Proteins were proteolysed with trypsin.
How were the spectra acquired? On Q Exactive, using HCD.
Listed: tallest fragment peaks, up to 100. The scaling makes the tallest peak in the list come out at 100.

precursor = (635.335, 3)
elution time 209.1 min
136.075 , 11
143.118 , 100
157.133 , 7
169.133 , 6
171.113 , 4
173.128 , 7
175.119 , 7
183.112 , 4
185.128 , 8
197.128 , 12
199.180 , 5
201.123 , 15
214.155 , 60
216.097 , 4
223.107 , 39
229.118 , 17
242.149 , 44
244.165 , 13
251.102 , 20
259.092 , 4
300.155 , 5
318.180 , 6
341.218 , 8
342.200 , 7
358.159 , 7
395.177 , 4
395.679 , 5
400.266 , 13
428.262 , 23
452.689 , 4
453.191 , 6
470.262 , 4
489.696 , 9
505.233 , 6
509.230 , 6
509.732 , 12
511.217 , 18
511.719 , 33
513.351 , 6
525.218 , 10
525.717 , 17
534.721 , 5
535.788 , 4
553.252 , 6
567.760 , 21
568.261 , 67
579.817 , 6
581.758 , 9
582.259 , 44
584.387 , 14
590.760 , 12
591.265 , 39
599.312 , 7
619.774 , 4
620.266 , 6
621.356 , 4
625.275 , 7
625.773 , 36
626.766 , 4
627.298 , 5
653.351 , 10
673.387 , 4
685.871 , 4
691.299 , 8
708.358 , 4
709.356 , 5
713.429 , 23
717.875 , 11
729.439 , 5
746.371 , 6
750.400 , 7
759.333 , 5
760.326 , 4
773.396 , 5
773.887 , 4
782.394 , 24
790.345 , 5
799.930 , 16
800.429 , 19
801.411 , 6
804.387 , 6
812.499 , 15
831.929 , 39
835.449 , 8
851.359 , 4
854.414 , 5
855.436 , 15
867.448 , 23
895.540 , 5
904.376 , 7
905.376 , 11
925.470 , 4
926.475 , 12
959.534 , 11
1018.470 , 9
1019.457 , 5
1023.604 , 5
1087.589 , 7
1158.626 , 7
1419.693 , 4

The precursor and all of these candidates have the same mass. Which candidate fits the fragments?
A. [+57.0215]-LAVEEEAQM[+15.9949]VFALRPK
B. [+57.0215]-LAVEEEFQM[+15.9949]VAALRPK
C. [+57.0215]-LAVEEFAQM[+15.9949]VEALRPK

[+57.0215]-LAVEEFAQM[+15.9949]VEALRPK (C). Match counts for b and y ions: 14 for A, 14 for B and 20 for C.

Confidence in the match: 0.85
Peaks accounted for: 143.12 [a1]; 171.11 [b1]; 214.16 [a2]; 242.15 [b2]; 244.17 [y2]; 300.16 [int(AVE)]; 341.22 [b3]; 358.16 [int(VEE)]; 400.27 [y3]; 470.26 [b4]; 513.35 [y4]; 535.79 [y9-NH3++]; 579.82 [y10++]; 584.39 [y5]; 621.36 [y11-CH4SO++]; 653.35 [y11++]; 685.87 [y12-CH4SO++]; 709.36 [y12-NH3++]; 713.43 [y6]; 717.88 [y12++]; 746.37 [b6]; 750.40 [y13-CH4SO++]; 773.40 [y13-H2O++]; 773.89 [y13-NH3++]; 782.39 [y13++]; 799.93 [y14-CH4SO++]; 800.43 [y14-CH4SO++ isotope]; 812.50 [y7]; 831.93 [y14++]; 835.45 [y15-CH4SO++]; 867.45 [y15++]; 895.54 [y8-CH4SO]; 959.53 [y8]; 1087.59 [y9]; 1158.63 [y10]